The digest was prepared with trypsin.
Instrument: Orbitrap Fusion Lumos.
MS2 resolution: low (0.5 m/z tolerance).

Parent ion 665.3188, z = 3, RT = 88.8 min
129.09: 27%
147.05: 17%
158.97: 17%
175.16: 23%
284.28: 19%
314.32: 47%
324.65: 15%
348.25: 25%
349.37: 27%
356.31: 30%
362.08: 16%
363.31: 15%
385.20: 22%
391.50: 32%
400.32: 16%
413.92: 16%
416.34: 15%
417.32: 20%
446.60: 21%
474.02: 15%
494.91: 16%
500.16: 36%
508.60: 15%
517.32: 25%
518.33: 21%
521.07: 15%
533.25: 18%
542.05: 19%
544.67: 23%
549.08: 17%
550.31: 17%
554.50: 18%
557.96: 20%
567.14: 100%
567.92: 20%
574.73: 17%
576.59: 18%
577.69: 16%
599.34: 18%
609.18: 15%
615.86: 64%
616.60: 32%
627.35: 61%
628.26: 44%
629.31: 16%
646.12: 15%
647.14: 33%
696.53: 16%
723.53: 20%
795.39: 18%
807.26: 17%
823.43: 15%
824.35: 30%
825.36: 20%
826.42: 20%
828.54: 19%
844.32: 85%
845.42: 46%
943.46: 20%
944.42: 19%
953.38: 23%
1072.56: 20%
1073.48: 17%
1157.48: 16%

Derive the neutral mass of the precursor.
Mass (neutral) 1992.935 Da, computed as (m/z − 1.00728) × 3.

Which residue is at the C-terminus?
It is arginine (R).

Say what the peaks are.
175.16 [y(1) +R]; 417.32 [y(3) +LE]; 627.35 [y(5) +PL]; 314.32 [y(5)++]; 385.20 [b(3) +RLD]; 500.16 [b(4) +D]; 844.32 [b(7) +QTD]; 943.46 [b(8) +V]; 1072.56 [b(9) +E]; 824.35 [y(7)-H3PO4]; 517.32 [y(8)-H2O++]; 826.42 [b(7)-H2O]; 129.09 [a(1)]; 825.36 [y(7)-H3PO4 13C]; 845.42 [b(7) 13C]; 1073.48 [b(9) 13C]

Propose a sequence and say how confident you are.
RLDDQTDVEQS(+79.97)PLLER
How sure: 0.99
Other possibilities: nothing close

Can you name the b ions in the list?
b3, b4, b7, b8 and b9.

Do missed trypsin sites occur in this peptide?
The peptide has 1, after R1.

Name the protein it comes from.
Probable transporter MCH1 (MCH1, Q07376), residues 245 to 260.